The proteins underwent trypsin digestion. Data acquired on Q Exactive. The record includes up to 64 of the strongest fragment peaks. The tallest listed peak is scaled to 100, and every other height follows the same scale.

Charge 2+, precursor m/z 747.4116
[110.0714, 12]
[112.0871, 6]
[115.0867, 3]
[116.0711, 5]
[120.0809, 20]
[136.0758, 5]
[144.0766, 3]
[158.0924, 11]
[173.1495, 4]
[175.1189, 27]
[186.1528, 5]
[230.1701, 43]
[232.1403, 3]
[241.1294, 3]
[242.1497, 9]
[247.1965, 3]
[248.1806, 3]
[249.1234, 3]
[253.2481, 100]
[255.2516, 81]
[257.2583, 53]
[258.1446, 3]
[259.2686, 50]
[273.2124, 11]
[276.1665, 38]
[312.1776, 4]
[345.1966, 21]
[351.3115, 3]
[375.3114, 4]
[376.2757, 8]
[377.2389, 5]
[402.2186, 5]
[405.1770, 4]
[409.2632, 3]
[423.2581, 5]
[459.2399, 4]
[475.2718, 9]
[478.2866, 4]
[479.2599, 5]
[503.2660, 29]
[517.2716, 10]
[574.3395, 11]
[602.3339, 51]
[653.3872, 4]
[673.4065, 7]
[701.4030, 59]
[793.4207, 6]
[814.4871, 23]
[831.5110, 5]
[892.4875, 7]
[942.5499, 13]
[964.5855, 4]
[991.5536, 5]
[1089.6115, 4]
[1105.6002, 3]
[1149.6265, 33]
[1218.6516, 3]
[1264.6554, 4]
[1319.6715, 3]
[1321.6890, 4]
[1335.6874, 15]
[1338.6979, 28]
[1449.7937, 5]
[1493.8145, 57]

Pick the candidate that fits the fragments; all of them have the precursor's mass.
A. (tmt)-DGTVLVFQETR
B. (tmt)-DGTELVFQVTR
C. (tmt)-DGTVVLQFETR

Option C. The b and y ions that match come to 12 for A, 8 for B and 15 for C.

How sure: almost certain
Annotated peaks: R-NH3 immonium (112.0871); F immonium (120.0809); y1-NH3+ (158.0924); y1+ (175.1189); cleaved tag (230.1701); int. GTV (258.1446); y2+ (276.1665); b1+ (345.1966); b2+ (402.2186); int. QFE (405.1770); a3+ (475.2718); b3+ (503.2660); a4+ (574.3395); b4+ (602.3339); a5+ (673.4065); b5+ (701.4030); y6+ (793.4207); b6+ (814.4871); y7+ (892.4875); b7+ (942.5499); y8+ (991.5536); b8+ (1089.6115); y10+ (1149.6265); b9+ (1218.6516); prec+ (1493.8145)